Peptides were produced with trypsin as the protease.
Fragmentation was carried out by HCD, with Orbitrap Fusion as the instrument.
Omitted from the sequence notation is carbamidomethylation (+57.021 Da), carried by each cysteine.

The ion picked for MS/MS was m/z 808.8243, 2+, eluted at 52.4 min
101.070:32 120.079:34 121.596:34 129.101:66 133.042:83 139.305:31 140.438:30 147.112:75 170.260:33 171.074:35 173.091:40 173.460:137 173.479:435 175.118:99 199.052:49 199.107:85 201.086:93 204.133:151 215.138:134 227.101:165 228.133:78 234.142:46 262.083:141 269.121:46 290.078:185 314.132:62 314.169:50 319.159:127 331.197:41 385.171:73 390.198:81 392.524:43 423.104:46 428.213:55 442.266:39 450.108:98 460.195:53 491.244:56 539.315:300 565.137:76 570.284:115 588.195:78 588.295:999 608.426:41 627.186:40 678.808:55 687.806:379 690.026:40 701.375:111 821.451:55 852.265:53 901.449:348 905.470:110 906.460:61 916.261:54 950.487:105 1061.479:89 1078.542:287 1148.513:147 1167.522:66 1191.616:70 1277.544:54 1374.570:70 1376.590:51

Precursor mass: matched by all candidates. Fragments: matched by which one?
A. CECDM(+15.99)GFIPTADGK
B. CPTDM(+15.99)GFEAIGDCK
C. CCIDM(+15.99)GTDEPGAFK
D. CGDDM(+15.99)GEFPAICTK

A, namely CECDM(+15.99)GFIPTADGK.

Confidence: 0.99
Annotated peaks: 588.295 = y6, 290.078 = b2, 204.133 = y2, 262.083 = a2, 319.159 = y3, 570.284 = y6-H2O, 701.375 = y7, 905.470 = y9, 450.108 = b3, 133.042 = a1, 390.198 = y4, 565.137 = b4, 147.112 = y1, 385.171 = int(PTAD), 1167.522 = y11, 129.101 = y1-H2O, 491.244 = y5, 916.261 = b7, 852.265 = b7-CH4SO, 120.079 = Imm-F